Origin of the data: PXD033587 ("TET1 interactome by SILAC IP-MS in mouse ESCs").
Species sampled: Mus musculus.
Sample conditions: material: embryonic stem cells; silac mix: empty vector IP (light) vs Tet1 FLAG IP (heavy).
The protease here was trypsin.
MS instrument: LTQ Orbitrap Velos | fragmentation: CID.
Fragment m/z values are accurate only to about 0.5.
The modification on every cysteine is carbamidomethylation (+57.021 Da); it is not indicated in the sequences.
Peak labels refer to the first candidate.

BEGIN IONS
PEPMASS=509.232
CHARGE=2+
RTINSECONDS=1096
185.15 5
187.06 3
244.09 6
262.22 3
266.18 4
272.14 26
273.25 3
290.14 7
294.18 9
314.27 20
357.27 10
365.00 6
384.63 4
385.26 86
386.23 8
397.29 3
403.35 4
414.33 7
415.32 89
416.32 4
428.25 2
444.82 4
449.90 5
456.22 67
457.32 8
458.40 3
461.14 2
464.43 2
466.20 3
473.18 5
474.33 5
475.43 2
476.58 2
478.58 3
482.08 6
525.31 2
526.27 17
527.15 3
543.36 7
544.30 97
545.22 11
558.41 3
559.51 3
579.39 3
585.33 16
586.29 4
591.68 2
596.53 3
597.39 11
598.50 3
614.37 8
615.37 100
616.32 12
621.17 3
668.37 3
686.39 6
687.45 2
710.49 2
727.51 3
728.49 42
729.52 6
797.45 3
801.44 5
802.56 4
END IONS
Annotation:
- y1+, 185.15
- y2+, 314.27
- y3+, 415.32
- y4+, 544.30
- y5+, 615.37
- y6+, 728.49
- b2+, 290.14
- b3+, 403.35
- b4+, 474.33
- y3-H2O+, 397.29
- y4-H2O+, 526.27
- y5-H2O+, 597.39
- y6-H2O+, 710.49
- b2-H2O+, 272.14
- b3-H2O+, 385.26
- b4-H2O+, 456.22
- b5-H2O+, 585.33
- b6-H2O+, 686.39
- a2+, 262.22
- b3-H2O+ 13C, 386.23
- y3+ 13C, 416.32
- b4-H2O+ 13C, 457.32
- b4+ 13C, 475.43
- y4-H2O+ 13C, 527.15
- y4+ 13C, 545.22
- b5-H2O+ 13C, 586.29
- y5-H2O+ 13C, 598.50
- y5+ 13C, 616.32
- b6-H2O+ 13C, 687.45
- y6+ 13C, 729.52
Peptide call: ECLAETER(+10.01) - secure, 99%
Monoisotopic mass: 1016.4472 Da; Cleavages seen: 6 of 7; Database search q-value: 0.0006; Measured neutral mass: 1016.449 Da; Residues the ladder does not order: E1-C2